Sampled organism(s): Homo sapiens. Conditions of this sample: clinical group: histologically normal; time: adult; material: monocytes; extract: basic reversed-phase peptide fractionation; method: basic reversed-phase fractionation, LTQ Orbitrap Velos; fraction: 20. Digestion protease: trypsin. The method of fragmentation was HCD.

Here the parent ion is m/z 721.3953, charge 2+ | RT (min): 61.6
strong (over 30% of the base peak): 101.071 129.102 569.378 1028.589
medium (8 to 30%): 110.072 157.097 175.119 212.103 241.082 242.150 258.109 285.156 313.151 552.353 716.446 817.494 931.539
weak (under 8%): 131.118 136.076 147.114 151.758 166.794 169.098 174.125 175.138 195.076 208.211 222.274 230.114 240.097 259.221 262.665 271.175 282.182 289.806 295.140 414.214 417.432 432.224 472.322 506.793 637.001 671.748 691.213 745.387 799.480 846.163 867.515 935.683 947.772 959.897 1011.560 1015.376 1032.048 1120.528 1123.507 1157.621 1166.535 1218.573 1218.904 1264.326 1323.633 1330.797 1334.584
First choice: [Carbamyl]-IQEPNTFPAILR (high)
Calculated mass: 1440.7725 Da
Error: +2.4 ppm
Backbone bonds with an ion: 9 of 11
Protein: N-acetylglucosamine-6-sulfatase (GNS, P15586)
Position in protein: 126-137
Organism: Homo sapiens
Assigned peaks:
175.119	y1 +R
472.322	y4 +AIL
569.378	y5 +P
716.446	y6 +F
817.494	y7 +T
931.539	y8 +N
1028.589	y9 +P
157.097	b1 +[Carbamyl]-I
285.156	b2 +Q
271.175	y2-NH3
552.353	y5-NH3
799.480	y7-H2O
1011.560	y9-NH3
129.102	a1
169.098	int PA
212.103	int PN
230.114	int QE-CO
240.097	int QE-H2O
258.109	int QE
282.182	int PAI
295.140	int PNT-H2O
313.151	int PNT
101.071	Imm-Q